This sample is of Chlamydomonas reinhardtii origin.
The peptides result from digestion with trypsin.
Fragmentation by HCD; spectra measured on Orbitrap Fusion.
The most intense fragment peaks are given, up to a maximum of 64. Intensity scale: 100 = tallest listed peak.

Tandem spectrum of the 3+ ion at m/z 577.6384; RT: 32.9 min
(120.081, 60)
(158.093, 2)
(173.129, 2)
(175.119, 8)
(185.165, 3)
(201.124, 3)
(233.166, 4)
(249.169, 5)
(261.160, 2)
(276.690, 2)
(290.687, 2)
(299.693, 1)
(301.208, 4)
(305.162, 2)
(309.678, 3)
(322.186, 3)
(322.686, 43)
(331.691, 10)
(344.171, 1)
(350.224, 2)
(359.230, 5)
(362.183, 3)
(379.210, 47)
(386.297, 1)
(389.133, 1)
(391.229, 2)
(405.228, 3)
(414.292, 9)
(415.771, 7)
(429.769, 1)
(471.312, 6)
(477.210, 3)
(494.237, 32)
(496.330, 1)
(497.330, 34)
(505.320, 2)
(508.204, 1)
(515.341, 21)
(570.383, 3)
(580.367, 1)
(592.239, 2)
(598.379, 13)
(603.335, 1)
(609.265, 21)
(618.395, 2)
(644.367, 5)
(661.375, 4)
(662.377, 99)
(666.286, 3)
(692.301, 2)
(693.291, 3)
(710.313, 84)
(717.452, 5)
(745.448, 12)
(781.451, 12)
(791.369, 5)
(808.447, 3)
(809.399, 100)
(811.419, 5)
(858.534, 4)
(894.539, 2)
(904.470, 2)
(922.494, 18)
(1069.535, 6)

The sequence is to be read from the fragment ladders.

Precursor (3+) at m/z 577.6384: neutral mass 1729.893 Da.

Reading from the C-terminal end, the y series starts at water plus a proton (19.018):
y1 175.119: +156.101 = R
y2 322.186: +147.067 = F
y3 379.210: +57.024 = G
y4 494.237: +115.027 = D
y5 609.265: +115.028 = D
y6 710.313: +101.048 = T
y 1069.535: +359.222 = an unassigned stretch
Going from the last y ion to the whole peptide (MH+): 661.37 = an unassigned stretch

b-ion ladder, read starting at the N-terminus, from a single proton (1.007):
b1 301.208: +300.201 = A with the terminal +229.16
b2 414.292: +113.084 = L/I
b3 515.341: +101.049 = T
b4 662.377: +147.036 = M(+15.99)

So far the sequence reads (tmt)-ALTM(ox)<gap 359.222>TDDGFR, with masses in place of the unread parts. Leu and Ile weigh the same, so both are written L.

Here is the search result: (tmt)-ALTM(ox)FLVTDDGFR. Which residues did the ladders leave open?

359.222 Da is FLV, whose residues add up to 359.221.
The whole peptide comes to 1729.891 Da, against 1729.893 measured.

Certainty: secure
Labelled peaks:
imm. F: 120.081
y1-NH3: 158.093
int(VT-CO): 173.129
y1: 175.119
int(VT): 201.124
int(FL-CO): 233.166
int(FL): 261.160
b1: 301.208
y2-NH3: 305.162
y2: 322.186
y3-NH3: 362.183
y3: 379.210
a2: 386.297
int(TDDG): 389.133
b2: 414.292
y4-NH3: 477.210
y4: 494.237
b3-H2O: 497.330
b3: 515.341
y5-NH3: 592.239
b4-CH4SO: 598.379
y5: 609.265
b4-H2O: 644.367
b4: 662.377
y6-H2O: 692.301
y6-NH3: 693.291
y6: 710.313
b5-CH4SO: 745.448
y7-H2O: 791.369
b6-CH4SO: 858.534
y9: 1069.535